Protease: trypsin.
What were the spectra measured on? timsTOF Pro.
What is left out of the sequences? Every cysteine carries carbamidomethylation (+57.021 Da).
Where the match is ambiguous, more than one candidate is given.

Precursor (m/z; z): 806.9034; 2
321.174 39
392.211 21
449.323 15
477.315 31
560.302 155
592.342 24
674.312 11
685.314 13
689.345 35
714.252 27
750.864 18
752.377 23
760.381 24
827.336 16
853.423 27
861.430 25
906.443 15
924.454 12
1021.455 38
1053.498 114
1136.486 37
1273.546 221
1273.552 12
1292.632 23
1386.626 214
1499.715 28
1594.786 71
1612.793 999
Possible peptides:
  LLLHDCTAEPAASSK - 99%
Chemical formula: C68H113N19O24S; Share of listed intensity explained: 93%; Backbone bonds with an ion: 11 of 14; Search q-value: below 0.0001; Precursor neutral mass: 1611.792 Da
Fragment annotation:
- y3, 321.17
- y4, 392.21
- y6, 560.30
- y7, 689.35
- y8, 760.38
- y9, 861.43
- y10, 1021.46
- y11, 1136.49
- y12, 1273.55
- y13, 1386.63
- y14, 1499.72
- b4, 477.32
- b5, 592.34
- b6, 752.38
- b7, 853.42
- b8, 924.45
- b9, 1053.50
- b12, 1292.63
- y13-NH3 2+, 685.31
- b8-H2O, 906.44
- a4, 449.32
- prec, 1612.79